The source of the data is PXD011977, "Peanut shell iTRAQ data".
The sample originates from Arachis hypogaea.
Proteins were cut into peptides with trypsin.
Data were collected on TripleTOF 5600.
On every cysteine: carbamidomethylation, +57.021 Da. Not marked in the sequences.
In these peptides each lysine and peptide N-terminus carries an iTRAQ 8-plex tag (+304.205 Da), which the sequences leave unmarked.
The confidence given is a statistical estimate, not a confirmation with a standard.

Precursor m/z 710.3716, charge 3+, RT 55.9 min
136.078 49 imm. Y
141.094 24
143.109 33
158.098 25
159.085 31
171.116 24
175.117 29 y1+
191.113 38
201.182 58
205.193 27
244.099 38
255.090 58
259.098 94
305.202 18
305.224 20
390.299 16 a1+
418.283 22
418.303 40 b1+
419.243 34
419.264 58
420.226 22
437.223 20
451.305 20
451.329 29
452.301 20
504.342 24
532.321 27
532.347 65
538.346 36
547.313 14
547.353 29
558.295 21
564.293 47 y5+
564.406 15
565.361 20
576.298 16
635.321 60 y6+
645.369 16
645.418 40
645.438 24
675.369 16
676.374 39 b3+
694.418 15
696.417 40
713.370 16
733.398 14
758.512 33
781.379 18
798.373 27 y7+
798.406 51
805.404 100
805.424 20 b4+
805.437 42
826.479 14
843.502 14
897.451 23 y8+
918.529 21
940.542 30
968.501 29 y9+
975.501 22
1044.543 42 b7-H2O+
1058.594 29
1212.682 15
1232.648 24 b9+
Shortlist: {"IEEELGSVAVYAGANFR": "very strong, 99%"}
PTMs: only the fixed ones
Chemical formula: C88[13C]7H149N24[15N]O30
Explained intensity: 22%
Organism: Arachis hypogaea